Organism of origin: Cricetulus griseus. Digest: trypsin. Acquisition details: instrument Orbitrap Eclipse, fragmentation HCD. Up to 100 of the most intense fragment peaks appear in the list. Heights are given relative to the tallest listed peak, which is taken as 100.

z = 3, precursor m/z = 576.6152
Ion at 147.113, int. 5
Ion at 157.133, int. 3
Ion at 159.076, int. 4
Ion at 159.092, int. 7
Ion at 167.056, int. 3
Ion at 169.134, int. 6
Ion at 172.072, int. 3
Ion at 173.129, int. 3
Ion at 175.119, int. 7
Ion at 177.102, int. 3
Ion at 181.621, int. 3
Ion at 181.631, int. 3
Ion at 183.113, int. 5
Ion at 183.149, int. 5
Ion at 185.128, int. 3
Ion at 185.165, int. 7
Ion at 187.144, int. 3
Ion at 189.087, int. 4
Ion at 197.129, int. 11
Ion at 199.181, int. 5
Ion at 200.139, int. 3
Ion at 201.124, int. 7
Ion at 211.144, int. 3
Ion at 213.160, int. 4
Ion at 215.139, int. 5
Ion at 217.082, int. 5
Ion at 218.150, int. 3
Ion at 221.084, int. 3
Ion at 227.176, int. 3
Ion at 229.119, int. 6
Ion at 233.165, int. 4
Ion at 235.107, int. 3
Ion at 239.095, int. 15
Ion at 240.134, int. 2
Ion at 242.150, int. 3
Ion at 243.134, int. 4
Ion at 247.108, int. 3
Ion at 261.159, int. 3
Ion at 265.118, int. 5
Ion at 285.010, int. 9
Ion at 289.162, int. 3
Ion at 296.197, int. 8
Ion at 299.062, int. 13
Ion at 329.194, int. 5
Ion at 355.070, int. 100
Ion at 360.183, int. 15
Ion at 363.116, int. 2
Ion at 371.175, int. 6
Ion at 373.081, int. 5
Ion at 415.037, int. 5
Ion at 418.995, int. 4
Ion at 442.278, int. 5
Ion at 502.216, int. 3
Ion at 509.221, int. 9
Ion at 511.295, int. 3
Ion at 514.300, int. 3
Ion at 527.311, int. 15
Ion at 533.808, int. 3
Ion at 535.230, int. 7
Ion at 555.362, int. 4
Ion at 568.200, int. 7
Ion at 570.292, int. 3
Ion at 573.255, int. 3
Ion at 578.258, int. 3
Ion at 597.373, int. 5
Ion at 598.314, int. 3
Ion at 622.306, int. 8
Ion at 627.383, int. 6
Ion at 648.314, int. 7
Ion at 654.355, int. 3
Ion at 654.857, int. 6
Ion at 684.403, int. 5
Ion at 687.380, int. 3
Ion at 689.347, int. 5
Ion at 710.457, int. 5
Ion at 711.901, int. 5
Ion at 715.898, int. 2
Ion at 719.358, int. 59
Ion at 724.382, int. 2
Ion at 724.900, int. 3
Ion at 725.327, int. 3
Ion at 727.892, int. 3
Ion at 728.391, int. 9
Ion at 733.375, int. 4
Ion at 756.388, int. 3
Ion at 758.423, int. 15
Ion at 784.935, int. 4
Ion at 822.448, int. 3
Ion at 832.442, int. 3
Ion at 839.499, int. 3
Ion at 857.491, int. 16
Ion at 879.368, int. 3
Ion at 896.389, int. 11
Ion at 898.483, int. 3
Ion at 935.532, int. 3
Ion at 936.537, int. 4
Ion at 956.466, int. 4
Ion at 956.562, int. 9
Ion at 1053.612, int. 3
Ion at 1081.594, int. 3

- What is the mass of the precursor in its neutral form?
  First m/z − 1.00728, then × 3: 1726.824 Da.

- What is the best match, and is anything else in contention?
  YTQQGFGNLPIC(+57.02)MAK
Confidence: 99%

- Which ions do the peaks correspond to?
  719.358: y6, 360.183: y6++, 896.389: b8, 509.221: y4, 622.306: y5, 201.124: y2-NH3, 371.175: int. PIC(+57.02), 147.113: y1, 265.118: b2, 573.255: int. PIC(+57.02)MA, 247.108: b2-H2O, 218.150: y2, 725.327: b6, 200.139: y2-H2O, 578.258: b5, 879.368: b8-NH3, 502.216: int. PIC(+57.02)M, 832.442: y7, 363.116: int. C(+57.02)MA
Probably co-isolated: IRVDILENQLMDNR (3+), giving 175.119: y1, 289.162: y2, 535.230: y4, 597.373: b5, 648.314: y5, 710.457: b6, 839.499: b7, 1081.594: b9